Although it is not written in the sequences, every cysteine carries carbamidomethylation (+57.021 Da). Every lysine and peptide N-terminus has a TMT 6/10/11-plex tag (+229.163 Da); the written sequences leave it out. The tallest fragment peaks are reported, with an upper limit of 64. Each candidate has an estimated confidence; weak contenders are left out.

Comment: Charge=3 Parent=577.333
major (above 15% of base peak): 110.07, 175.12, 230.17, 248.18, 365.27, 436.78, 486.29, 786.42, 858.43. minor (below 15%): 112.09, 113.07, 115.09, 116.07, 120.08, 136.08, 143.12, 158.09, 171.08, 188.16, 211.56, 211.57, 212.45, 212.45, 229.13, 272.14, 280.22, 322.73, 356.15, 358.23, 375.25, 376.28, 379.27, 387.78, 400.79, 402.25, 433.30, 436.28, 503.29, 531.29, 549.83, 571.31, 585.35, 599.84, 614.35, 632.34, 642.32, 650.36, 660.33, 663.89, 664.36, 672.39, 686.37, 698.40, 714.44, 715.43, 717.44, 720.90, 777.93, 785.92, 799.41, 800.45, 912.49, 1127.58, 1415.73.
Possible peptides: {"KGIDPEEVSAAR": "99%"}
PTMs: only the fixed ones
Formula: C69[13C]8H130N18[15N]2O24
Calculated mass: 1728.9776 Da
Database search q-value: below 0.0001
Observed mass: 1728.977 Da
Annotated peaks: 436.78 = b4²⁺, 175.12 = y1, 858.43 = y8, 230.17 = intact tag, 614.35 = b7²⁺, 158.09 = y1-NH3, 112.09 = immonium R-NH3, 503.29 = y5, 549.83 = b6²⁺, 632.34 = y6, 379.27 = b3²⁺, 356.15 = PEE internal, 322.73 = b2²⁺, 698.40 = b9-H2O²⁺, 229.13 = y2-NH3, 663.89 = b8²⁺
Likely interfering peptide: QQVSQLREELNR (3+, m/z 576.99): 402.25 = y3, 486.29 = b2, 531.29 = y4, 585.35 = b3, 660.33 = y5, 672.39 = b4, 800.45 = b5

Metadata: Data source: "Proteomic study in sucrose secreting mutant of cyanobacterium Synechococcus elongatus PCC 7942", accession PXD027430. Material from Synechococcus elongatus PCC 7942 = FACHB-805 was analysed. Protein cleavage by trypsin. Mass spectrometer used: Q Exactive HF.